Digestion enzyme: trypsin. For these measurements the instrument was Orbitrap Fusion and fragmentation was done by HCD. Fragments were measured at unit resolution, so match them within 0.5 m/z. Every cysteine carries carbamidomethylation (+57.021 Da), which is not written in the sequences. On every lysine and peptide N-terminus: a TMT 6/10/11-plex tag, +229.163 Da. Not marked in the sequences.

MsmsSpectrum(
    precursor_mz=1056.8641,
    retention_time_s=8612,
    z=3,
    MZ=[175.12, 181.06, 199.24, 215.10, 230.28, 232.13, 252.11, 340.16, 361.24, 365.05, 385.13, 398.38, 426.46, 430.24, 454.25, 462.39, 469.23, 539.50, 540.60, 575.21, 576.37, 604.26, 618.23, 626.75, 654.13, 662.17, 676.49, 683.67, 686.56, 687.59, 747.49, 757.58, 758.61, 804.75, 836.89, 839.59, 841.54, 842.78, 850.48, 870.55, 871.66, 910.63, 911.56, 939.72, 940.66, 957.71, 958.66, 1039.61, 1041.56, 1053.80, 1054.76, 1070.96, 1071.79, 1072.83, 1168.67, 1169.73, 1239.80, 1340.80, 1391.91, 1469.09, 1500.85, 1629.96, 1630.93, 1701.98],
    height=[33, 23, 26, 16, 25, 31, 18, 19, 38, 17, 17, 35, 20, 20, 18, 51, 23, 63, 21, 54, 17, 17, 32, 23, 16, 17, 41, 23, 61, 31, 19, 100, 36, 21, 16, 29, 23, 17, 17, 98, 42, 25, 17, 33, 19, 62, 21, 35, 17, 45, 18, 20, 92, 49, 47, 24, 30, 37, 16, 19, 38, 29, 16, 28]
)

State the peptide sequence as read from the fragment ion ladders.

The neutral mass is 3167.570 Da for the 3+ precursor at m/z 1056.8641.

Take water plus a proton (19.018) as the start and read the y series from the C-terminus:
y1 175.12: +156.10 = R
y2 232.13: +57.01 = G
y3 361.24: +129.11 = E
y4 462.39: +101.15 = T
y5 575.21: +112.82 = L/I
y6 676.49: +101.28 = T
y7 839.59: +163.10 = Y
y8 910.63: +71.04 = A
y9 1039.61: +128.98 = E
y10 1168.67: +129.06 = E
y11 1239.80: +71.13 = A
y13 1500.85: +261.05 = a mass that would fit C(+57.02) + T, or F + N, or M(+15.99) + N
y14 1629.96: +129.11 = E
Whole peptide (MH+) minus the last y ion: 1538.62 = a gap that this step does not resolve

Here is the b series, read from the N-terminus and starting from a proton (1.007):
b2 426.46: +425.45 = a mass that would fit P + V, after taking off the terminal +229.16
b3 539.50: +113.04 = L/I
b4 686.56: +147.06 = F
b5 757.58: +71.02 = A
b6 870.55: +112.97 = L/I
b7 957.71: +87.16 = S
b8 1071.79: +114.08 = N

b 1071.79 plus y 1629.96 differs from the neutral mass plus two protons by 467.84 = a gap that this step does not resolve

Result: {425.45}LFALSN{467.84}E{261.05}AEEAYTLTEGR, incomplete where a mass is shown. Mass does not tell L from I, so L stands for either.

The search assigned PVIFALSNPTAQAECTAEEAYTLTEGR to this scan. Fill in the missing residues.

(tmt)-PV weighs 425.284, for the gap of 425.45.
PTAQA weighs 468.233, for the gap of 467.84.
C(cam)T weighs 261.078, for the gap of 261.05.
The whole peptide comes to 3167.565 Da, against 3167.570 measured.

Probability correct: 0.99
What each peak is: 175.12 is y1 | 215.10 is y2-NH3 | 232.13 is y2 | 361.24 is y3 | 398.38 is a2 | 426.46 is b2 | 462.39 is y4 | 539.50 is b3 | 540.60 is b3 13C | 575.21 is y5 | 576.37 is y5 13C | 676.49 is y6 | 686.56 is b4 | 687.59 is b4 13C | 757.58 is b5 | 758.61 is b5 13C | 839.59 is y7 | 870.55 is b6 | 871.66 is b6 13C | 910.63 is y8 | 911.56 is y8 13C | 939.72 is b7-H2O | 940.66 is b7-H2O 13C | 957.71 is b7 | 958.66 is b7 13C | 1039.61 is y9 | 1053.80 is b8-H2O | 1071.79 is b8 | 1072.83 is b8 13C | 1168.67 is y10 | 1169.73 is y10 13C | 1239.80 is y11 | 1340.80 is y12 or b11 | 1469.09 is b12 or b25^2+ | 1500.85 is y13 | 1629.96 is y14 | 1630.93 is y14 13C